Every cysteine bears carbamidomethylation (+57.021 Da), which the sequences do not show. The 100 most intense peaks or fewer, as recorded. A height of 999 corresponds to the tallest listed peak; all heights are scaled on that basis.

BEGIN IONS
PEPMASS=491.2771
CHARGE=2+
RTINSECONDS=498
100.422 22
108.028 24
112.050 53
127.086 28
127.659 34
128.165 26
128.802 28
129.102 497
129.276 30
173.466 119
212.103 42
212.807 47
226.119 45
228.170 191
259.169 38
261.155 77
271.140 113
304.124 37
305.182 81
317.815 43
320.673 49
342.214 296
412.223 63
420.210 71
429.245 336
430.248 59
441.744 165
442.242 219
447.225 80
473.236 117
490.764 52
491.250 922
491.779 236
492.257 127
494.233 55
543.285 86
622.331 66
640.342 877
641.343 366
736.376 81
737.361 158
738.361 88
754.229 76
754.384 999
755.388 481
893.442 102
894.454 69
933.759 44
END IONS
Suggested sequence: VKNPNPANK
Confidence in the match: confident
Calculated monoisotopic mass: 980.5403 Da
Precursor error: -0.7 ppm
Intensity explained: 62%
Observed mass: 980.540 Da
Residues the ladder does not order: P6-A7, N8-K9
What each peak is: 129.102 (y1-18); 212.103 (int NP); 228.170 (b2); 261.155 (y2); 320.673 (y6^2); 342.214 (b3); 412.223 (y4-17); 429.245 (y4); 430.248 (y4+i); 441.744 (y8^2); 494.233 (int PNPAN); 543.285 (y5); 640.342 (y6); 641.343 (y6+i); 737.361 (y7-17); 738.361 (y7-17+i); 754.384 (y7); 755.388 (y7+i)

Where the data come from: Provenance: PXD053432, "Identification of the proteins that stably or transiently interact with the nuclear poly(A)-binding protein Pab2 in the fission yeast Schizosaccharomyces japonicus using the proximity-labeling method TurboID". The sample was prepared from Schizosaccharomyces japonicus. Experimental condition: material: vegetative cells; genotype: parental strain (untagged); treatment: no bait (parental control); extract: streptavidin enrichment of biotinylated proteins. Cleaved with trypsin. Tandem mass spectra were obtained on Orbitrap Fusion by means of HCD fragmentation.